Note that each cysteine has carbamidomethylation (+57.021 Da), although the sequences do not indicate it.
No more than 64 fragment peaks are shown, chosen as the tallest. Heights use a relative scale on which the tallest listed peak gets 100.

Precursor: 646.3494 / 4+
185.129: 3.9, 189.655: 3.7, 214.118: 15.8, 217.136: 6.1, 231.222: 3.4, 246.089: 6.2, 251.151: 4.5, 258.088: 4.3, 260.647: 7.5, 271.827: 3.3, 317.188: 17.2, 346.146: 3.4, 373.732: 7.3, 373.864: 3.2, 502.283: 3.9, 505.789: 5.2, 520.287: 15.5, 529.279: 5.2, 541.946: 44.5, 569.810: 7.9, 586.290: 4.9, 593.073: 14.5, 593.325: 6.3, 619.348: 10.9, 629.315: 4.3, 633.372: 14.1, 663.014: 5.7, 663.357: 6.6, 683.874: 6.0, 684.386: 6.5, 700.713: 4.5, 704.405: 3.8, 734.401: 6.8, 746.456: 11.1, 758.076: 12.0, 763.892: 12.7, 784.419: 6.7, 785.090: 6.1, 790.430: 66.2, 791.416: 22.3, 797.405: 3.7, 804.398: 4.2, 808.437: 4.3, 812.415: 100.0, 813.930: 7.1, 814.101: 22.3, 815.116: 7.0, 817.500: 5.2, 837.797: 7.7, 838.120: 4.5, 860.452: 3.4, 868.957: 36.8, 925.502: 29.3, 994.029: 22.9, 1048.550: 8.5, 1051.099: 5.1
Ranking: {"AAAPATLHLLPCEVQVSRPAPVER": "firm"}
Mods: only the fixed ones
Elemental formula: C113H188N34O33S
Bond coverage: 15 of 23
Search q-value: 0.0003
From protein: Ribonuclease H2 subunit C isoform X1 (Rnaseh2c, A0A9J7JDW6)
Position in protein: 23-46
Taxon: Cricetulus griseus
Precursor neutral mass: 2581.368 Da
Stretches of unproven order: V16-R24
What each peak is:
m/z 214.118: b3
m/z 251.151: internal LH
m/z 258.088: internal PC
m/z 505.789: y9^2
m/z 520.287: internal PATLH
m/z 541.946: y14^3
m/z 569.810: y10^2
m/z 593.073: y21^4
m/z 593.325: y21^4 13C
m/z 619.348: y11^2
m/z 633.372: internal PATLHL
m/z 663.014: y17^3
m/z 683.874: y12^2
m/z 700.713: y18^3
m/z 734.401: y19^3
m/z 758.076: y20^3
m/z 763.892: y13^2
m/z 790.430: y21^3
m/z 812.415: y14^2
m/z 814.101: y22^3
m/z 837.797: y23^3
m/z 860.452: y15-NH3^2
m/z 868.957: y15^2
m/z 925.502: y16^2
m/z 994.029: y17^2

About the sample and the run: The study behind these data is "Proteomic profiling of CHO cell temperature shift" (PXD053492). Sampled organism(s): Cricetulus griseus. Experimental condition: strain: CHO-K1 (monoclonal antibody producing); material: cells; medium: SFM-II; treatment: 37 °C (no shift). The peptides come from proteins digested with trypsin. Note that the data were acquired on Orbitrap Eclipse with HCD fragmentation.